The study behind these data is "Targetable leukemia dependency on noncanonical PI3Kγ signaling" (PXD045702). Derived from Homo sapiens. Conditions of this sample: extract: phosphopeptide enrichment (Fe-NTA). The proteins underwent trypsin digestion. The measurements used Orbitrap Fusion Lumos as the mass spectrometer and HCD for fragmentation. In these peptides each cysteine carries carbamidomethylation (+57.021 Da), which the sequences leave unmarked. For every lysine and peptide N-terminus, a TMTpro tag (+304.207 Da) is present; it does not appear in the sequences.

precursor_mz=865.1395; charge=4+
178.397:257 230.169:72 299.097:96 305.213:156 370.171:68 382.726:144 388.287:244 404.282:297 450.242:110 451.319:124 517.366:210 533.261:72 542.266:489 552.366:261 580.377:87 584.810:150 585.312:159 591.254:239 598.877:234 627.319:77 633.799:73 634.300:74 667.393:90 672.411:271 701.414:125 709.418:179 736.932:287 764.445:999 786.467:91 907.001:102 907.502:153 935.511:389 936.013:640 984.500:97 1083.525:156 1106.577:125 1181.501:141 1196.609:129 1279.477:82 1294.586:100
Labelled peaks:
m/z 764.445: y_4
m/z 936.013: y_12-H3PO4(2+)+i
m/z 935.511: y_12-H3PO4(2+)
m/z 404.282: b_1
m/z 736.932: y_7(2+)
m/z 672.411: y_6(2+)
m/z 552.366: y_2
m/z 598.877: y_5(2+)
m/z 517.366: b_2
m/z 709.418: int. EFK
m/z 305.213: cleaved tag
m/z 907.502: y_11-H3PO4(2+)+i
m/z 382.726: y_4(2+)
m/z 701.414: b_4-H3PO4
m/z 451.319: y_1
m/z 907.001: y_11-H3PO4(2+)
m/z 984.500: y_12(2+)
m/z 786.467: y_8(2+)
m/z 667.393: y_3
m/z 580.377: int. FK
m/z 1279.477: b_8-H3PO4
Candidate peptides:
1. VIS(+79.97)DS(+79.97)ES(+79.97)DIGGS(+79.97)DVEFKPDTK - 95%
Formula: C118[13C]21H228N26[15N]6O60P4 | Monoisotopic mass: 3456.5251 Da | Precursor mass error: +1.1 ppm | Share of listed intensity explained: 64% | Bond coverage: 11 of 20 | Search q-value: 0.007 | From protein: DNA mismatch repair protein Msh6 (MSH6, P52701) | Organism: Homo sapiens